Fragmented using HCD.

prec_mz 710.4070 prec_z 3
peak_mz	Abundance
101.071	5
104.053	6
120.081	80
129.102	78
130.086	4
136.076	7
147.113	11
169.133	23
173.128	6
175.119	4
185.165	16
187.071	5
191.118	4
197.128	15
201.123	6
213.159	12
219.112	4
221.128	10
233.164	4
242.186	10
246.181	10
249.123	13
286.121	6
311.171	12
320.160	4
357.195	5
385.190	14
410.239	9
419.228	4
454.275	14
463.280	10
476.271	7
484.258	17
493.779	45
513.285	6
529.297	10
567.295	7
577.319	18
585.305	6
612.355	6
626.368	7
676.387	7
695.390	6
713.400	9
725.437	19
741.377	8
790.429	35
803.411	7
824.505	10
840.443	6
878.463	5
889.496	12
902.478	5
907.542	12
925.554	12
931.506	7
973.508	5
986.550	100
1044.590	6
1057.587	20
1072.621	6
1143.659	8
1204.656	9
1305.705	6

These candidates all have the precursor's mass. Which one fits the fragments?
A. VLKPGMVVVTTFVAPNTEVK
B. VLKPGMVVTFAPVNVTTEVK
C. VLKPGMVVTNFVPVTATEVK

B, namely VLKPGMVVTFAPVNVTTEVK. Matched b and y ions by option: 8 for A, 21 for B and 11 for C.

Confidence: 99%
Peak annotations: 104.05 -> imm M, 120.08 -> imm F, 129.10 -> y1-H2O, 130.09 -> y1-NH3, 147.11 -> y1, 169.13 -> int(PV-CO), 173.13 -> int(VT-CO), 185.17 -> a2, 191.12 -> int(FA-CO), 197.13 -> int(PV), 201.12 -> int(VT), 213.16 -> b2, 219.11 -> int(FA), 221.13 -> int(TF-CO), 242.19 -> int(LK), 246.18 -> y2, 249.12 -> int(TF), 286.12 -> int(PGM), 311.17 -> int(PVN), 320.16 -> int(TFA), 385.19 -> int(PGMV), 410.24 -> int(PVNV), 419.23 -> int(VTFA), 454.28 -> b9-H2O²⁺, 463.28 -> b9²⁺, 476.27 -> y4, 484.26 -> int(PGMVV), 493.78 -> y9²⁺, 529.30 -> y10²⁺, 577.32 -> y5, 585.31 -> int(PGMVVT), 626.37 -> b6, 676.39 -> y6, 725.44 -> b7, 790.43 -> y7, 824.51 -> b8, 889.50 -> y8, 907.54 -> b9-H2O, 925.55 -> b9, 986.55 -> y9, 1057.59 -> y10, 1072.62 -> b10, 1143.66 -> b11, 1204.66 -> y11, 1305.71 -> y12